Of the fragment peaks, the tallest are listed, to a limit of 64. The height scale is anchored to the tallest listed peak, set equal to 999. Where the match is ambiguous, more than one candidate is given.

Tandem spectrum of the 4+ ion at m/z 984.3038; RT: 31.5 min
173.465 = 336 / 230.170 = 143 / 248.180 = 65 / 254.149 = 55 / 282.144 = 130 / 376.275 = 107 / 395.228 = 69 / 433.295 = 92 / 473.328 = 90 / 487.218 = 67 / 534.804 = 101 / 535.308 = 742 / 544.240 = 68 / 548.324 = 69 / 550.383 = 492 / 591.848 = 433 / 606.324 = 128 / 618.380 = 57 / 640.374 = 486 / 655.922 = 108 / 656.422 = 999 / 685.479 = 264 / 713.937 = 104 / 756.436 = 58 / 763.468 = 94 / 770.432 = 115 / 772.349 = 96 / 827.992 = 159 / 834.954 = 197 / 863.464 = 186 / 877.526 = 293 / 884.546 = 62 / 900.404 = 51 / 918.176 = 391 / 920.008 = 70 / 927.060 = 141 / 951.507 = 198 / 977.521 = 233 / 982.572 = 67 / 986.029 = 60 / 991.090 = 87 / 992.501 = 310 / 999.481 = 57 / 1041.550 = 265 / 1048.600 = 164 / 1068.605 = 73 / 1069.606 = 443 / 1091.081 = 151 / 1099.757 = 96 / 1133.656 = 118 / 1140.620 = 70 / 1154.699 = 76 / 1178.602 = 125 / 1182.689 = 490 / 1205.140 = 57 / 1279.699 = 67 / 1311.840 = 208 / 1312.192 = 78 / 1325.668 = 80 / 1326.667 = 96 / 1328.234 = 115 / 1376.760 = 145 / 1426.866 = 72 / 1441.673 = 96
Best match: [+229.1629]-K[+229.1629]YGFDLPPYEGLDQVVEVDPDGK[+229.1629]PVK[+229.1629]L
Conf.: very high, 99%
Modifications: a TMT 6/10/11-plex tag on the N-terminus, a TMT 6/10/11-plex tag on K1, a TMT 6/10/11-plex tag on K23 and a TMT 6/10/11-plex tag on K26 | Elemental formula: C172[13C]16H293N35[15N]4O51 | Monoisotopic mass: 3933.1951 Da | Precursor mass error: -2.3 ppm | Explained intensity: 76% | Backbone bonds with an ion: 17 of 26 | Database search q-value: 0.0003 | Source protein: NAD(P)H-hydrate epimerase (CTHT_0010540, G0S0M4) | Order not fixed by the main ion series: K1-D5, P20-D21, G22-K23, P24-L27
Peaks accounted for: 230.170 (cleaved tag); 487.218 (int. PPYE); 535.308 (b5++); 544.240 (int. PPYEG); 550.383 (y6++); 591.848 (b6++); 618.380 (y13+++); 640.374 (b7++); 656.422 (y8++); 685.479 (y4+); 713.937 (y9++); 763.468 (y10++); 770.432 (b9++); 827.992 (y11++); 834.954 (b10++); 863.464 (b11++); 877.526 (y12++); 918.176 (y21+++); 920.008 (b12++); 927.060 (y13++); 977.521 (b13++); 982.572 (y14-NH3++); 991.090 (y14++); 1041.550 (b14++); 1048.600 (y15++); 1069.606 (b5+); 1091.081 (b15++); 1099.757 (y6+); 1133.656 (y17++); 1140.620 (b16++); 1154.699 (a6+); 1182.689 (b6+); 1205.140 (b17++); 1279.699 (y19++); 1311.840 (y8+); 1312.192 (b19++); 1328.234 (y20++); 1376.760 (y21++); 1426.866 (y9+)

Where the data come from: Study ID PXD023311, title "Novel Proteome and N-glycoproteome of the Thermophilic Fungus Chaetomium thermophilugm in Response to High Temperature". This sample is of Thermochaetoides thermophila origin. Sample details: strain: CGMCC 3.17990; material: mycelium; medium: CCM medium; time: 3 days growth; temperature: 30, 50 and 55 °C mixed in one TMT set; fraction: 4. The proteins underwent trypsin digestion. These are HCD spectra acquired on Q Exactive Plus.